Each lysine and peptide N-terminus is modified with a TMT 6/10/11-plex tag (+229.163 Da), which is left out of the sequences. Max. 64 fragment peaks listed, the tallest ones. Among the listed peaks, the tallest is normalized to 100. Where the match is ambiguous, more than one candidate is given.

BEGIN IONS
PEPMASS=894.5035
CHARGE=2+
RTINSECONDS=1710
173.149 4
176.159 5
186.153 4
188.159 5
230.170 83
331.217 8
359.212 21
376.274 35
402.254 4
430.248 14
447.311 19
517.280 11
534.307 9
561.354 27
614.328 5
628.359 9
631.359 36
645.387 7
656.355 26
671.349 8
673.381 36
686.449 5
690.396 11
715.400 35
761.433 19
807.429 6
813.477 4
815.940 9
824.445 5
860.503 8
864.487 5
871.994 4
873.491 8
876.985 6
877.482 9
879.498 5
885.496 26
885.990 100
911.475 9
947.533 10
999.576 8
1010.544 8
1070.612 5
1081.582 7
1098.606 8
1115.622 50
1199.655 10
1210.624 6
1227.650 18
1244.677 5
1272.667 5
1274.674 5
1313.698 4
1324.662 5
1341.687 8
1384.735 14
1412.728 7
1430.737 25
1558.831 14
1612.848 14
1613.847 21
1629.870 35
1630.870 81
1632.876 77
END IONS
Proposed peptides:
- EASRPASVAENAK | 0.99
Precursor error: -1.0 ppm
Bonds covered: 11 of 12
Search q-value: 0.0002
Residues the ladder does not order: P5-A6
What each peak is:
- p-17^2+, 885.99
- whole tag, 230.17
- y9, 1115.62
- b4, 673.38
- y1, 376.27
- y12^2+, 715.40
- y3, 561.35
- b4-17, 656.36
- p-18^2+, 885.50
- b1, 359.21
- y5, 761.43
- y2, 447.31
- b10, 1227.65
- a12, 1384.74
- b2, 430.25
- y4, 690.40
- b3, 517.28
- y7, 947.53
- a10, 1199.66
- b7-17, 911.48
- a1, 331.22
- b9, 1098.61
- b11, 1341.69
- b11^2+, 671.35
- y6, 860.50
- b8-17, 1010.54
- b12, 1412.73
- a4, 645.39
- b9-17, 1081.58
- b10-17, 1210.62
- b10^2+, 614.33
- b6-17, 824.45
- b11-17, 1324.66
- a9, 1070.61
- a11, 1313.70
- a2, 402.25

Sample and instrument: Sample from Drosophila melanogaster. Experimental condition: run type: fraction series; strain: w1118; material: thorax (skeletal muscle), male; mixed conditions: age 1 week and 8 weeks; fraction: 5. The peptides result from digestion with trypsin. Acquisition details: instrument Orbitrap Fusion, fragmentation HCD.